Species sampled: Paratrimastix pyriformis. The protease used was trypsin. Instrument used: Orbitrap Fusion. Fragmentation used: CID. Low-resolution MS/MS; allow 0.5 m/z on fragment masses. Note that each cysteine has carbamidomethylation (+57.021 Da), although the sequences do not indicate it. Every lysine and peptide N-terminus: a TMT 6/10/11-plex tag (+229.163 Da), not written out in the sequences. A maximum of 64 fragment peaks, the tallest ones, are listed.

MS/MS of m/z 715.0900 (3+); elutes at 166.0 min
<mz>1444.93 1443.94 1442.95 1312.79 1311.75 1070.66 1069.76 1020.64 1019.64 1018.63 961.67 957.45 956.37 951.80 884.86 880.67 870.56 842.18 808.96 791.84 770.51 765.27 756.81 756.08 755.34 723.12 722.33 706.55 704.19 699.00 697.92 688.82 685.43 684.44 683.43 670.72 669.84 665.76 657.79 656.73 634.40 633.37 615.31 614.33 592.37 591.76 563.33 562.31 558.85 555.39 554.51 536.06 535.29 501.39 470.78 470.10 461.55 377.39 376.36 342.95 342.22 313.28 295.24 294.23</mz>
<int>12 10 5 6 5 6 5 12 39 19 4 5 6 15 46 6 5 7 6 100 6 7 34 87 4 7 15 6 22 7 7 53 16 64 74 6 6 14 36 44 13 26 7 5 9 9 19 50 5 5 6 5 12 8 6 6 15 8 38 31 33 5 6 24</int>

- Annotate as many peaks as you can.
  y1+ = 376.36; y2+ = 562.31; y3+ = 633.37; y4+ = 704.19; y6+ = 961.67; y10++ = 665.76; y12++ = 765.27; b4+ = 614.33; b8+ = 956.37; b9+ = 1069.76; b9++ = 535.29; b10++ = 591.76; b11+ = 1311.75; b11++ = 656.73; b13++ = 756.08; b14++ = 791.84; b15++ = 884.86; y3-H2O+ = 615.31; y10-NH3+ = 1312.79; y1+ isotope = 377.39; y2+ isotope = 563.33; y3+ isotope = 634.40

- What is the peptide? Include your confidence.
  LVGDLSAALLEQAAWK (confident)

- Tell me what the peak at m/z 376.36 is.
  At m/z 376.36: y1+, corresponding to the last residue (K), charge 1+.

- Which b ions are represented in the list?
  b4, b8, b9, b10, b11, b13, b14 and b15.

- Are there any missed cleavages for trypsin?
  It has none.

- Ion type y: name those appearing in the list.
  y1, y2, y3, y4, y6, y10 and y12.